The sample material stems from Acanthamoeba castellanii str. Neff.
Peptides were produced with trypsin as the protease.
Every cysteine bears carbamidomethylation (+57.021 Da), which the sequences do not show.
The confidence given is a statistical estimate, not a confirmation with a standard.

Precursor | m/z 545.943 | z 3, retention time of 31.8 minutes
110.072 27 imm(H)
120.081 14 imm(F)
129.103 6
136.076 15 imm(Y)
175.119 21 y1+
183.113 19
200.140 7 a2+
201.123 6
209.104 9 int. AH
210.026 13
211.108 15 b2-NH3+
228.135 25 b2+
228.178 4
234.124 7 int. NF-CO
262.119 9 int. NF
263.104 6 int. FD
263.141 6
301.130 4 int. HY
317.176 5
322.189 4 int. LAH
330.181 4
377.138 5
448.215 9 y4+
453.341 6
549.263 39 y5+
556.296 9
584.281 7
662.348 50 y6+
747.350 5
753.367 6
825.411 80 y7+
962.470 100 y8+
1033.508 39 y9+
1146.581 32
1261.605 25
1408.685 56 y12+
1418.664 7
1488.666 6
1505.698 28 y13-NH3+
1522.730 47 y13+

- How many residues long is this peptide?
  A total of 14 residues.

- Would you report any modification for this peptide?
  None.

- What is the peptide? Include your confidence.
  LNFDLAHYITASDR - secure

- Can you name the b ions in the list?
  b2.

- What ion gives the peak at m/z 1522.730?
  The signal at m/z 1522.730 corresponds to y13+, namely the last 13 residues (NFDLAHYITASDR), charge 1+.

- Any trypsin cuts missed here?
  None.

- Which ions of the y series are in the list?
  y1, y4, y5, y6, y7, y8, y9, y12 and y13.